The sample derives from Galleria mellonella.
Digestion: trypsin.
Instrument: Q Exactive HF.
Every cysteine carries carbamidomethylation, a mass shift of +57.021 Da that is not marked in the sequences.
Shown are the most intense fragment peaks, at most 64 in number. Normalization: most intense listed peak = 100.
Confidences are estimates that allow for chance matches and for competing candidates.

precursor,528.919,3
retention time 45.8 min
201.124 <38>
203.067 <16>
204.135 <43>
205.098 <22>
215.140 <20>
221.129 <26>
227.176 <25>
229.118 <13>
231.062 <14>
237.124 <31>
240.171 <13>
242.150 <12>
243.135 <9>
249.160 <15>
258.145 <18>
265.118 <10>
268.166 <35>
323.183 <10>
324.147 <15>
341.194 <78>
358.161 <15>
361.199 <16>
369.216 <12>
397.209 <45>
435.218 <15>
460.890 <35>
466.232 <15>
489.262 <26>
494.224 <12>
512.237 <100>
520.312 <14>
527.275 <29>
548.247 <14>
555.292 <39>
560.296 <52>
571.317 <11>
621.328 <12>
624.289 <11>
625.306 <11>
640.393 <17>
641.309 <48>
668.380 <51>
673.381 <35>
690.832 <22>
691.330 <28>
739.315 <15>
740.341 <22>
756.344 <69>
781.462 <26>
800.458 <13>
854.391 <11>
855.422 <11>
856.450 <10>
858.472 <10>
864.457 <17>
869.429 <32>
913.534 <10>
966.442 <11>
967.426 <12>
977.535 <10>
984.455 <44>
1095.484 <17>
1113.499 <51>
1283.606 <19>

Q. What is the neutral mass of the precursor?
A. By the relation M = (m/z − 1.00728) × 3, M is 1583.735 Da.

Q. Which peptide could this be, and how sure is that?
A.
#1 GFPGIEDLDNWHGK, probability 90%

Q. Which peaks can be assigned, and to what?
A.
204.14,y2
205.10,b2
268.17,PGI internal
323.18,y3-H2O
341.19,y3
358.16,IED internal
397.21,PGIE internal
435.22,y7(2+)
460.89,y12(3+)
512.24,PGIED internal
527.28,y4
548.25,y9-H2O(2+)
624.29,y5-NH3
690.83,y12(2+)
691.33,y12(2+) 13C
739.32,y6-NH3
756.34,y6
869.43,y7
966.44,y8-H2O
967.43,y8-NH3
984.46,y8
1095.48,y9-H2O
1113.50,y9
1283.61,y11